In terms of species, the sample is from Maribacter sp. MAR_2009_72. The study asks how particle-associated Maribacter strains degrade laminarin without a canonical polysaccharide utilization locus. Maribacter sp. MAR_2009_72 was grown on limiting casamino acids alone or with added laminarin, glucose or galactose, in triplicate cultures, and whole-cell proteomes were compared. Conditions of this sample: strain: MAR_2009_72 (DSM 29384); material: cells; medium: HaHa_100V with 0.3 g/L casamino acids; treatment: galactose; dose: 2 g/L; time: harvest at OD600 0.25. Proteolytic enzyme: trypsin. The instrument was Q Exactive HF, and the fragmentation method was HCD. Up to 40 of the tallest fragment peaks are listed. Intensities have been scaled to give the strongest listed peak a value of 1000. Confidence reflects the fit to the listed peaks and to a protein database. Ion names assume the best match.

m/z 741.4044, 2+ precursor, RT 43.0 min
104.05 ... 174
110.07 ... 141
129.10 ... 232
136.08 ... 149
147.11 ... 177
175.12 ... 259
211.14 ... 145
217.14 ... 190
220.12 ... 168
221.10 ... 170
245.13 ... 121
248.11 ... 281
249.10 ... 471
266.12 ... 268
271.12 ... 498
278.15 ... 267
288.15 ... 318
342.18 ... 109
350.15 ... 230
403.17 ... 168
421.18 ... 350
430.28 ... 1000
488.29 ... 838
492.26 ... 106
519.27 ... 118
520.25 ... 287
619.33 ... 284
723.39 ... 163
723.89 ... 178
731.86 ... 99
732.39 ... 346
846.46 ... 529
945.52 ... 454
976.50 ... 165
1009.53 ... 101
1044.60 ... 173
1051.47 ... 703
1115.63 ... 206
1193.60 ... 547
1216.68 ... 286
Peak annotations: 147.11: y1 | 278.15: y2 | 488.29: y4 | 619.33: y5 | 846.46: y8 | 945.52: y9 | 1044.60: y10 | 1115.63: y11 | 1216.68: y12 | 266.12: b2 | 129.10: y1-H2O | 248.11: b2-H2O | 249.10: b2-NH3 | 350.15: b3-NH3 | 421.18: b4-NH3 | 519.27: b5-H2O | 520.25: b5-NH3 | 976.50: b10-H2O | 732.39: precursor-H2O^2 | 211.14: PL internal | 217.14: LM-CO internal | 245.13: LM internal | 342.18: MPL internal | 104.05: Imm-M | 110.07: Imm-H
Ranking:
#1 QHTAVVGAVMPLMK (99%)
Modified residues: none
Chemical formula: C65H112N18O17S2
Monoisotopic mass: 1480.7894 Da
Precursor error: +3.3 ppm
Share of listed intensity explained: 60%
Bond coverage: 9 of 13
Protein match: Ketol-acid reductoisomerase (NADP(+)) (ilvC, A0A1H4R2J9)
Residues: 110-123
Precursor neutral mass: 1480.794 Da
Order taken from the database: Q1-H2, G7-V9, P11-L12